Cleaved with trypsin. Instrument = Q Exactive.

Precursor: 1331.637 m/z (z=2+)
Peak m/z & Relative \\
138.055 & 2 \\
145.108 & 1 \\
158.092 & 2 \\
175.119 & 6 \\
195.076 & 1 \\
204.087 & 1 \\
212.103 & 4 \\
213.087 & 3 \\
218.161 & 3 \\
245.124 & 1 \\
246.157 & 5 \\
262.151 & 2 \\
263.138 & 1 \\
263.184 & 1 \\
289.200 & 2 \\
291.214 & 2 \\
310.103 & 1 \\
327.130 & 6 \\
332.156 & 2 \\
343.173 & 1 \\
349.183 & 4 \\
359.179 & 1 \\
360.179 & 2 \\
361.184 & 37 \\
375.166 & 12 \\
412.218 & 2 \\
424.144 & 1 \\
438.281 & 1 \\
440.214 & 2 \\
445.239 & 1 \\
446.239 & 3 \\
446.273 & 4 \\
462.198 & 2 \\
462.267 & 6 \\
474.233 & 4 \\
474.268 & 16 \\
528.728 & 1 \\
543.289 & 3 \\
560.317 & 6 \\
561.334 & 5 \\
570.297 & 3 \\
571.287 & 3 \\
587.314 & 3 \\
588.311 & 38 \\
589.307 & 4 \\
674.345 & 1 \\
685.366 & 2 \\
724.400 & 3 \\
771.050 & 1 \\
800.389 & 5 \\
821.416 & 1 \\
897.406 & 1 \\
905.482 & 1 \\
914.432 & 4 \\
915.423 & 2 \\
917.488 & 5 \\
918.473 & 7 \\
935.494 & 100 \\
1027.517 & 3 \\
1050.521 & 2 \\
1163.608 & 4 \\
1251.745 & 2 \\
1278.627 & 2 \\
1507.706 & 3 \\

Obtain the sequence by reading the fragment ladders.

The neutral mass of the precursor (m/z 1331.637, 2+) is 2661.259 Da.

For the y series, read from the C-terminus and start from water plus a proton (19.018):
y1 175.119: +156.101 = R
y2 262.151: +87.032 = S
y3 349.183: +87.032 = S
y4 462.267: +113.084 = L/I
y5 561.334: +99.067 = V
y6 724.400: +163.066 = Y
y8 935.494: +211.094 = a gap that may be N + P (this step gives no order)
y9 1050.521: +115.027 = D
y10 1163.608: +113.087 = L/I
y11 1278.627: +115.019 = D
y(n) 1507.706: +229.079 = a gap that may be D + N (this step gives no order)
The whole peptide (MH+) lies 1154.56 above the last y ion, matching an open gap

b ions read from the N-terminal end; the starting point is a proton (1.007):
b1 246.157: +245.150 = T with the terminal +144.10
b2 361.184: +115.027 = D
b3 474.268: +113.084 = L/I
b4 588.311: +114.043 = N
b5 685.366: +97.055 = P
b6 800.389: +115.023 = D
b7 914.432: +114.043 = N
b8 1027.517: +113.085 = L/I

Given the precursor mass, the b ion at 1027.517 and the y ion at 1507.706 break bonds that are 128.05 apart: Q

That gives [+144.1021]-TDLNPDNLQ[gap 229.079]DLD[gap 211.094]YVLSSR; these steps do not settle the rest. L is written for L/I.

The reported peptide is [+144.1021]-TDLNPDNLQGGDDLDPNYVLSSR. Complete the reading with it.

- GGD: calculated 229.070, observed 229.079
- PN: calculated 211.096, observed 211.094
Total: 2661.264 Da calculated, 2661.259 Da from the precursor.

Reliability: high
What each peak is: 935.494 = y8+, 588.311 = b4+, 361.184 = b2+, 474.268 = b3+, 375.166 = int(PNY), 918.473 = y8-NH3+, 560.317 = a4+, 327.130 = int(NPD), 175.119 = y1+, 462.267 = y4+, 800.389 = b6+, 561.334 = y5+, 917.488 = y8-H2O+, 246.157 = b1+, 914.432 = b7+, 349.183 = y3+, 212.103 = int(NP), 446.273 = a3+, 1163.608 = y10+, 474.233 = int(PNYV), 570.297 = b4-H2O+, 218.161 = a1+, 1027.517 = b8+, 724.400 = y6+, 213.087 = int(PD), 571.287 = b4-NH3+, 1507.706 = y14+, 262.151 = y2+, 1278.627 = y11+, 440.214 = int(DLNP), 1050.521 = y9+, 685.366 = b5+, 332.156 = y3-NH3+, 158.092 = y1-NH3+, 821.416 = y7-NH3+, 145.108 = whole tag, 245.124 = y2-NH3+, 343.173 = b2-H2O+, 263.138 = int(YV), 897.406 = b7-NH3+, 445.239 = y4-NH3+